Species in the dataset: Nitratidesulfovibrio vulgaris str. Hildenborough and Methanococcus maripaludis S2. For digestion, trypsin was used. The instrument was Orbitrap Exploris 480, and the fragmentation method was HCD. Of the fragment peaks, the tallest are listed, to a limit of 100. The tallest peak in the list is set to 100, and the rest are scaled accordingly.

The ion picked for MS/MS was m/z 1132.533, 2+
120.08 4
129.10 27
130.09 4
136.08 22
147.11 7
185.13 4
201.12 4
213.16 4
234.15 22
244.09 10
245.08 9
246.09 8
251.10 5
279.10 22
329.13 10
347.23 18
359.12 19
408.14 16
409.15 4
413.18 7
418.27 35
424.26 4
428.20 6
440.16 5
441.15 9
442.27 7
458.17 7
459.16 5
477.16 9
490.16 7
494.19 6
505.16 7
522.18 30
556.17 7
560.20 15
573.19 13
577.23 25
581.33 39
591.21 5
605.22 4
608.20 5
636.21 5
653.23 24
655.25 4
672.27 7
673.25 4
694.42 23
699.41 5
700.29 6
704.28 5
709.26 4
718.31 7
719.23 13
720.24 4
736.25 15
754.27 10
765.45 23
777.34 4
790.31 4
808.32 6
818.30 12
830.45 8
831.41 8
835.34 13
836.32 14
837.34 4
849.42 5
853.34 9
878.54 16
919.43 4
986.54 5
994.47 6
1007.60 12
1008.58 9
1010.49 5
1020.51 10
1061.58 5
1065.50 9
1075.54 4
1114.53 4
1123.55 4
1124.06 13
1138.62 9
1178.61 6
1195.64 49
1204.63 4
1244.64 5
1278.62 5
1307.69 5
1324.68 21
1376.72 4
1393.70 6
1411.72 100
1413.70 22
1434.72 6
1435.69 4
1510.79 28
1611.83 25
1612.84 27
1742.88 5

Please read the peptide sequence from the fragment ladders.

Converting the precursor at m/z 1132.533 (2+) to neutral mass gives 2263.051 Da.

y series, C-terminal end first, starting from the mass of water plus a proton (19.018):
y1 147.11: +128.09 = K
y2 234.15: +87.04 = S
y3 347.23: +113.08 = L/I
y4 418.27: +71.04 = A
y5 581.33: +163.06 = Y
y6 694.42: +113.09 = L/I
y7 765.45: +71.03 = A
y8 878.54: +113.09 = L/I
y10 1138.62: +260.08 = a gap (could be E + M, in either order)
y11 1195.64: +57.02 = G
y12 1324.68: +129.04 = E
y13 1411.72: +87.04 = S
y14 1510.79: +99.07 = V
y15 1611.83: +101.04 = T
y16 1742.88: +131.05 = M
Beyond the last y ion, up to the whole peptide (MH+): 521.18 = an unread stretch

b ions: N-terminus first, starting mass one proton (1.007):
b2 279.10: +278.09 = a gap (could be D + Y, or F + M, or M + M(+15.99), in either order)
b3 408.14: +129.04 = E
b4 522.18: +114.04 = N
b5 653.23: +131.05 = M
b6 754.27: +101.04 = T
b7 853.34: +99.07 = V

From these steps alone: (278.09 Da)ENMTVSEG(260.08 Da)LALYALSK. L is written for L/I.

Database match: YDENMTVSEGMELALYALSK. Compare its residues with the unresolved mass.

YD accounts for the 278.09 gap (calc. 278.090).
ME accounts for the 260.08 gap (calc. 260.083).
Its calculated mass is 2263.039 Da, and the precursor gives 2263.051.

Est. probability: 0.99
Peak identities: y1-H2O 129.10, y1-NH3 130.09, Imm-Y 136.08, y1 147.11, internal LA 185.13, internal TV 201.12, y2 234.15, internal EN 244.09, internal DE 245.08, internal NM 246.09, a2 251.10, b2 279.10, y3 347.23, internal DEN 359.12, b3 408.14, y4 418.27, internal DENM 490.16, a4 494.19, b4-NH3 505.16, b4 522.18, y5 581.33, b5-NH3 636.21, b5 653.23, y6 694.42, b6-H2O 736.25, b6 754.27, y7 765.45, b7-H2O 835.34, b7-NH3 836.32, b7 853.34, y8 878.54, y10 1138.62, y11-NH3 1178.61, y11 1195.64, y12 1324.68, y13-H2O 1393.70, y13 1411.72, y14 1510.79, y15 1611.83, y15 13C 1612.84, y16 1742.88